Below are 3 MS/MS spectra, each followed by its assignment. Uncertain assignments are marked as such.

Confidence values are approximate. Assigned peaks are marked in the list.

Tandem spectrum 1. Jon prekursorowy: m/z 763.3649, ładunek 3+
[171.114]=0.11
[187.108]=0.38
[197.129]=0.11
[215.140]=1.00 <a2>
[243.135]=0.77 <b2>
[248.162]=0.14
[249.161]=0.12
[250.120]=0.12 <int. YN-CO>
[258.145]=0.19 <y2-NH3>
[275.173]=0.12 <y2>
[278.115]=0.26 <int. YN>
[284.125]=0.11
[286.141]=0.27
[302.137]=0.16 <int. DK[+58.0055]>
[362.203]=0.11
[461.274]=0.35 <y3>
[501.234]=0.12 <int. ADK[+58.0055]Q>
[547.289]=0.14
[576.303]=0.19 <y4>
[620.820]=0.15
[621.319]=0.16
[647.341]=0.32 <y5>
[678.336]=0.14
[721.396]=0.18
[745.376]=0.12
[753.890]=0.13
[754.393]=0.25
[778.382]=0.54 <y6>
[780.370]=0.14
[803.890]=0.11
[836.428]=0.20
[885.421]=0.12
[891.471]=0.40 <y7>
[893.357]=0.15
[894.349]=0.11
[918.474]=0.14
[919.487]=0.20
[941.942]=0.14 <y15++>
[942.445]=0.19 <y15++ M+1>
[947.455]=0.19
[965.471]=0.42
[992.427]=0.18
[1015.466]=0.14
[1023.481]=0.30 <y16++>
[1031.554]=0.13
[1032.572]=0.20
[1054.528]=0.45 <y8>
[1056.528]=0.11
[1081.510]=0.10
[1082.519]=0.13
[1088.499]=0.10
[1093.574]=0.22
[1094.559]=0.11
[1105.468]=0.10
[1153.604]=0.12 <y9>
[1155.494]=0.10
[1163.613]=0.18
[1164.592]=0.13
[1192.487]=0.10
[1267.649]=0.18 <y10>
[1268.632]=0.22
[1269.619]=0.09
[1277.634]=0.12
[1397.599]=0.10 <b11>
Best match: LEYNYNSHNVYIMADK[+58.0055]QK, 75%; or another sequence or form, 25%

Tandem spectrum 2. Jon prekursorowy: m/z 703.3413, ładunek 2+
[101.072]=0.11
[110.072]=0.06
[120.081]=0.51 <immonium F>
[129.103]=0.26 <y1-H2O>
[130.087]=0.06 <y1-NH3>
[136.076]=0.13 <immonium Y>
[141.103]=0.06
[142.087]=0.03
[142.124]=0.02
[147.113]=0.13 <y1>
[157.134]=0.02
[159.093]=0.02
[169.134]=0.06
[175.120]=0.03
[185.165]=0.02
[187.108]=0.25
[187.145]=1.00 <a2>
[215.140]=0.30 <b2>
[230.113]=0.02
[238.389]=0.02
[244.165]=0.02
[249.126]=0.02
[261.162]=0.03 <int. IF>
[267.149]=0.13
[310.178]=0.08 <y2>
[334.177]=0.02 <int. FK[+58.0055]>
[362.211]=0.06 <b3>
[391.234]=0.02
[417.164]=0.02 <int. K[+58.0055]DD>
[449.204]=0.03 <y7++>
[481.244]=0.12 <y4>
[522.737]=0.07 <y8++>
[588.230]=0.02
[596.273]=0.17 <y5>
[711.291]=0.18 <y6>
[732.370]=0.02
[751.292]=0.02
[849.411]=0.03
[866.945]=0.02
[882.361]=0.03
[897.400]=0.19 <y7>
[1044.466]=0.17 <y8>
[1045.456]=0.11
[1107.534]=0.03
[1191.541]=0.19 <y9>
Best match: TIFFK[+58.0055]DDGNYK, 70%; or another sequence or form, 30%

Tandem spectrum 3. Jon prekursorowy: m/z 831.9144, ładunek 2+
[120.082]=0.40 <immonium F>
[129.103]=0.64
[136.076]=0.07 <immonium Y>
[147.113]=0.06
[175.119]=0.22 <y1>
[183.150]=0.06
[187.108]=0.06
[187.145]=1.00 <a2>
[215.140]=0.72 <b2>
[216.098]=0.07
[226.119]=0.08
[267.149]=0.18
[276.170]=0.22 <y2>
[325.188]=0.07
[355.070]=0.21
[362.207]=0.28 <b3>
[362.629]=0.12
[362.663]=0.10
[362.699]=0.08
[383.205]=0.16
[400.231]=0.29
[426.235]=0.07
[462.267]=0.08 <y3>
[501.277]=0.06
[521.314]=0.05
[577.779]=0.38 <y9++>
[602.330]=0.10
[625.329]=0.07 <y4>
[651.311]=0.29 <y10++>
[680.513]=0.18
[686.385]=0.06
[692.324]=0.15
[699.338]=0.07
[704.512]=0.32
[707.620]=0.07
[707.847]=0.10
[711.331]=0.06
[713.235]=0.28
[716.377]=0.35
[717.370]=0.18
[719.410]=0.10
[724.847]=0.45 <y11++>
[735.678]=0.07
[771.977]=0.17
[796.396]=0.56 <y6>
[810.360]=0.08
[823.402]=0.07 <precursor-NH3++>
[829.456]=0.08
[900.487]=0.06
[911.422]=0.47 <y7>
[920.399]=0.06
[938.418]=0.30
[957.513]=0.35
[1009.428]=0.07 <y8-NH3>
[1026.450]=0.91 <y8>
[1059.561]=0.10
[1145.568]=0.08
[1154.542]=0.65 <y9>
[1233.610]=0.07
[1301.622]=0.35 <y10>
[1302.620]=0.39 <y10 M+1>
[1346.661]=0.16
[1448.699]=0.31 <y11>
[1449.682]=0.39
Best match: TIFFKDDGNYK[+58.0055]TR, 75%; or another sequence or form, 25%

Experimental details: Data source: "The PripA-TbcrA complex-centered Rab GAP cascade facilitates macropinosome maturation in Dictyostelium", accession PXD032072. This one is from Dictyostelium discoideum. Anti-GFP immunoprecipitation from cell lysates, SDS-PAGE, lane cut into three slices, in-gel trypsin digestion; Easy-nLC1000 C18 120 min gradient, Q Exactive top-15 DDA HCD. The sample was digested using trypsin. Instrument: Q Exactive; fragmentation: HCD.